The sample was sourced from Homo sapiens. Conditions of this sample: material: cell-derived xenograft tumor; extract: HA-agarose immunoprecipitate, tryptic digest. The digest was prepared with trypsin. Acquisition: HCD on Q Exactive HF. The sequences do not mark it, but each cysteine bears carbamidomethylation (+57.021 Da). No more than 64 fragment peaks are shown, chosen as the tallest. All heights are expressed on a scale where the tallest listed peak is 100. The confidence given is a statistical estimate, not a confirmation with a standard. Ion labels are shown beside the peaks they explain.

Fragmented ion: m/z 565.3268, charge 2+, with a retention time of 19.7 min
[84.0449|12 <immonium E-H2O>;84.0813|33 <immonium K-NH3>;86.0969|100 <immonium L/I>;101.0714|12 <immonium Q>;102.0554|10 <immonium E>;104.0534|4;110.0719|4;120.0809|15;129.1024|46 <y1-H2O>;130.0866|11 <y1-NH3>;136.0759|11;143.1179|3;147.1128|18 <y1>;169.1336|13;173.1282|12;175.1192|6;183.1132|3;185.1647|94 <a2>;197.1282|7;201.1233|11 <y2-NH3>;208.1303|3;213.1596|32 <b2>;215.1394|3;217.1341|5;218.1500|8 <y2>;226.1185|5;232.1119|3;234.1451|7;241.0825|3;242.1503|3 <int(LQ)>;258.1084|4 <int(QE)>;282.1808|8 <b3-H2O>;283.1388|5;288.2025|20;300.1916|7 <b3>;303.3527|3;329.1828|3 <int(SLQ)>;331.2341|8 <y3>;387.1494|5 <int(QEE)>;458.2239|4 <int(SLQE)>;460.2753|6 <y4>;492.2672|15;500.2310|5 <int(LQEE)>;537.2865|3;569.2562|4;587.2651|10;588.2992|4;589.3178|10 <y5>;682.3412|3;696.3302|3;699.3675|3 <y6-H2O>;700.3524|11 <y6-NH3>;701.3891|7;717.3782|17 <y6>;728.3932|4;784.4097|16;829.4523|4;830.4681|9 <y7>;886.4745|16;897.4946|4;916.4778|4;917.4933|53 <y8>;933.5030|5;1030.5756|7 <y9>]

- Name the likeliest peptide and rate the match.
  1. VLSLQEEIAK (prob. 99%)

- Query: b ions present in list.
  b2 and b3.